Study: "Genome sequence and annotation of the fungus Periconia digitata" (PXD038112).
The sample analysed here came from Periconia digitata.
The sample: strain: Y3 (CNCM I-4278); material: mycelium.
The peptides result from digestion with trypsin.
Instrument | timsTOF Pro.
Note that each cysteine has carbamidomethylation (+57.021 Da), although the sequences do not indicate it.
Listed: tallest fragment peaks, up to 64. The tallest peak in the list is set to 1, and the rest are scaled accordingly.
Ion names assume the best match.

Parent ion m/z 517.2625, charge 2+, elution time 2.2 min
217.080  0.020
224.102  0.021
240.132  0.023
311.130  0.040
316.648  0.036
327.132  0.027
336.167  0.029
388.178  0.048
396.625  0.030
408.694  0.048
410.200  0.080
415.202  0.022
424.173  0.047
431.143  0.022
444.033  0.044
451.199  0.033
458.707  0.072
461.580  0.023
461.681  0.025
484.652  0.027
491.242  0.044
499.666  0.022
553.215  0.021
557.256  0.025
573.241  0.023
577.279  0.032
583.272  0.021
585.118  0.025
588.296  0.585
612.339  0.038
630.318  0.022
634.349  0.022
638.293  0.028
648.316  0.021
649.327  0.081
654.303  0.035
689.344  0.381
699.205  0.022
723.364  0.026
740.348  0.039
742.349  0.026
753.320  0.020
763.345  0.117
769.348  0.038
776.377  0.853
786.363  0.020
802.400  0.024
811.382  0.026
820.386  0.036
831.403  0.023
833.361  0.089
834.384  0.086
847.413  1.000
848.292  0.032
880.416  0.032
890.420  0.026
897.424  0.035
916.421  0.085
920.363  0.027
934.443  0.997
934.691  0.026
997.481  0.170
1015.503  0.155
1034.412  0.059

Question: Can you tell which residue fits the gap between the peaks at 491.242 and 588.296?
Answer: The distance between the peaks is 97.054, which fits the residue mass of proline (P), 97.053.

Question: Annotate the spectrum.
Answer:
491.242  y5
588.296  y6
689.344  y7
776.377  y8
847.413  y9
934.443  y10
336.167  y7-H2O++
415.202  y9-H2O++
240.132  b3-H2O
217.080  int SE

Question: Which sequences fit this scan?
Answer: VSASTPSEGAK [99%]

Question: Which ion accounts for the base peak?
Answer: That peak, m/z 847.413, is y9: the last 9 residues (ASTPSEGAK), charge 1+.

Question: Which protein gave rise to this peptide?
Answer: FAD/NAD(P)-binding domain-containing protein (PDIGIT_LOCUS12401, A0A9W4UP32), residues 234 to 244.